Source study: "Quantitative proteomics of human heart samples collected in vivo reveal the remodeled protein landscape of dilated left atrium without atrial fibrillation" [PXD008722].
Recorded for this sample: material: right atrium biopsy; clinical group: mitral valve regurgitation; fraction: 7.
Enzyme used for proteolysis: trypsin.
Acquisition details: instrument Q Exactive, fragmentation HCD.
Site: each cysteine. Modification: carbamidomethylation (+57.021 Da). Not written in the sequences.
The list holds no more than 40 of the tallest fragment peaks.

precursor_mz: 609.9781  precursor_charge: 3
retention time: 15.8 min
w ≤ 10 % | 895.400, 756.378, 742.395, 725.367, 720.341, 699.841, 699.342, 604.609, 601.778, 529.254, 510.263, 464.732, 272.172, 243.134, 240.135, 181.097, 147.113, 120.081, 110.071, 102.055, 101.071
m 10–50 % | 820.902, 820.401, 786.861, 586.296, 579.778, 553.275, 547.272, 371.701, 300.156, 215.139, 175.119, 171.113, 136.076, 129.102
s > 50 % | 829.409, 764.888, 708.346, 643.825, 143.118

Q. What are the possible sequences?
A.
* AVELEKTEADNAERPR (very high)

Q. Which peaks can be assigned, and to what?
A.
102.055 → imm E
143.118 → a_2
171.113 → b_2
175.119 → y_1
215.139 → internal EL-CO
243.134 → internal EL
272.172 → y_2
300.156 → b_3
371.701 → y_6²⁺
464.732 → y_8²⁺
510.263 → y_13³⁺
529.254 → y_9²⁺
553.275 → y_14³⁺
579.778 → y_10²⁺
586.296 → y_15³⁺
643.825 → y_11²⁺
699.342 → y_12-H2O²⁺
699.841 → y_12-H2O²⁺ isotope
708.346 → y_12²⁺
725.367 → y_6-NH3
742.395 → y_6
756.378 → y_13-NH3²⁺
764.888 → y_13²⁺
820.401 → y_14-H2O²⁺
820.902 → y_14-NH3²⁺
829.409 → y_14²⁺